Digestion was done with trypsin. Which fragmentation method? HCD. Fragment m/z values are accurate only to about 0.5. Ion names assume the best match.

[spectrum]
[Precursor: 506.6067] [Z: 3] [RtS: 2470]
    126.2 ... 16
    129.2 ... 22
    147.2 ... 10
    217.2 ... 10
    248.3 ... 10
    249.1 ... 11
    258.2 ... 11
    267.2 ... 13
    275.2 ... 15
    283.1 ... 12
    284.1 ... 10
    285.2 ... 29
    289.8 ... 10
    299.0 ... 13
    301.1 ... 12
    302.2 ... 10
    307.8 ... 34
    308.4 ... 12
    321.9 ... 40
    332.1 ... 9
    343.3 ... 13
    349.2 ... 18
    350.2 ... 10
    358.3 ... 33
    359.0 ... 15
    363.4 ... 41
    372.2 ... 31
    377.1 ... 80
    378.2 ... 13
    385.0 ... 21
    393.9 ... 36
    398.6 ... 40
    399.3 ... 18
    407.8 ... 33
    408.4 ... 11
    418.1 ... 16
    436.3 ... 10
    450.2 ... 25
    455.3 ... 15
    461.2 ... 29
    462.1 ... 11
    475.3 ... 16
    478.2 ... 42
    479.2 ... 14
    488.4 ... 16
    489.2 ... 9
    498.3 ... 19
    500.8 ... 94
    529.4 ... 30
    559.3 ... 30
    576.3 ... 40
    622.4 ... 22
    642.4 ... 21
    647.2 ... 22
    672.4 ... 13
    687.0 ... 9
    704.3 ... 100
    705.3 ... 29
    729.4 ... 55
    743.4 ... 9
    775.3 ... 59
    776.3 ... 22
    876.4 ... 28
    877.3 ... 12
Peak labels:
147.2	y1
275.2	y2
461.2	y4
576.3	y5
647.2	y6
704.3	y7
775.3	y8
876.4	y9
285.2	b2
248.3	b4++
642.4	b5
321.9	b5++
743.4	b6
407.8	b7++
436.3	b8++
529.4	b10++
622.4	b12++
267.2	b2-H2O
372.2	b6++ or b11+++
500.8	prec-H2O+++
462.1	y4 13C
705.3	y7 13C
776.3	y8 13C
877.3	y9 13C
Rank 1: RKLPFTAGAN[Deamidated]GEQK
Conf.: 98%
Other possibilities: none
Elemental formula: C66H108N20O21; Calculated monoisotopic mass: 1516.7998 Da; Precursor error: -1.0 ppm; Share of listed intensity explained: 47%; Bond coverage: 10 of 13; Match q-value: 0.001; Order not fixed by the main ion series: R1-K2, L3-P4, G11-E12